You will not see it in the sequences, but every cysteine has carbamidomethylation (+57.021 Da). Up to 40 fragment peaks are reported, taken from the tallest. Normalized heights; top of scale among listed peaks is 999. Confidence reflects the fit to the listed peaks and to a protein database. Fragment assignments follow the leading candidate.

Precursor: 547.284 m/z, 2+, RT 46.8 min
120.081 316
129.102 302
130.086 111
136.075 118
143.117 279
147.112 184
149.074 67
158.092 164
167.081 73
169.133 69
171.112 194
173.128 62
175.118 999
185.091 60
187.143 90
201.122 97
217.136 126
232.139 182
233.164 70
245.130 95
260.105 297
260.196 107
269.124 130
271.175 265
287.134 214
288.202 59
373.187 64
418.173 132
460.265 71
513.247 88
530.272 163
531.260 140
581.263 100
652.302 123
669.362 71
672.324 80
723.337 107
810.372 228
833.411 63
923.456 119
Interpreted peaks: 143.117 a2; 158.092 y1-NH3; 171.112 b2; 175.118 y1; 581.263 y5; 652.302 y6; 723.337 y7; 923.456 y9
Rank 1: AVVTAATMSSR, very high, 99%
Mods: none | Monoisotopic mass: 1092.5597 Da | Backbone bonds with an ion: 5 of 10 | Species: Mus musculus | Order not fixed by the main ion series: A1-V2, V3-T4, T7-S10

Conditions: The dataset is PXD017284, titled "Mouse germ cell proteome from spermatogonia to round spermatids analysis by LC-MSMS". The sample is from Mus musculus. Recorded for this sample: material: male germ cells; fraction: fraction 2. Digestion: trypsin. Spectra from Q Exactive HF, fragmentation method HCD.